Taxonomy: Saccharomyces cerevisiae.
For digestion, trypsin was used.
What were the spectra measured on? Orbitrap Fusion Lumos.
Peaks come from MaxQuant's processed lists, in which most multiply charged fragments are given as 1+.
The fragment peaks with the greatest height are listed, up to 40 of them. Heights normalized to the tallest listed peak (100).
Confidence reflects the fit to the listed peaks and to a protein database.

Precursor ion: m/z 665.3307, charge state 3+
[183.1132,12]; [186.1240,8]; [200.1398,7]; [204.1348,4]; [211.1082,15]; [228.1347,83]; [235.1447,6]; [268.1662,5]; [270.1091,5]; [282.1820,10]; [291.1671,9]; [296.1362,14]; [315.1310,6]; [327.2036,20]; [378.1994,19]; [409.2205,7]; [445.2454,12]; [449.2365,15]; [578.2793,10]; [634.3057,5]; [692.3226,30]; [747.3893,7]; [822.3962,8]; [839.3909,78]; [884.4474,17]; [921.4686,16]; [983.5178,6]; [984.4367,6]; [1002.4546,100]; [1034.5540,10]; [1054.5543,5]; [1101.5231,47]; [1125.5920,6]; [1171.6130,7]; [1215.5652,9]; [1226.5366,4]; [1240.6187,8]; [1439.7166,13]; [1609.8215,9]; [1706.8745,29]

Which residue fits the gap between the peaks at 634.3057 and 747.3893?
For a gap of 113.0836, the match is leucine or isoleucine (L/I), with residue mass 113.0841.

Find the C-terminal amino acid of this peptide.
Residue: lysine (K).

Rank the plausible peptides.
1) GTEPGLAQDAAVHIDETAAK | 0.99

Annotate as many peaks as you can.
y(2)-H2O 200.1398; b(3)-H2O 270.1091; y(6) 634.3057; y(7) 747.3893; y(8) 884.4474; y(9) 983.5178; y(10) 1054.5543; y(11) 1125.5920; y(12) 1240.6187; y(14) 1439.7166; y(16) 1609.8215; y(17) 1706.8745

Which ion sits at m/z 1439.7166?
m/z 1439.7166 = y(14); the last 14 residues (AQDAAVHIDETAAK), charge 1+.

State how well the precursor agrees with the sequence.
That is an error of -2.5 ppm, since the calculated m/z is 665.3324.

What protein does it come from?
Serine/arginine (SR)-type shuttling mRNA binding protein GBP2 (GBP2, P25555), residues 317 to 336.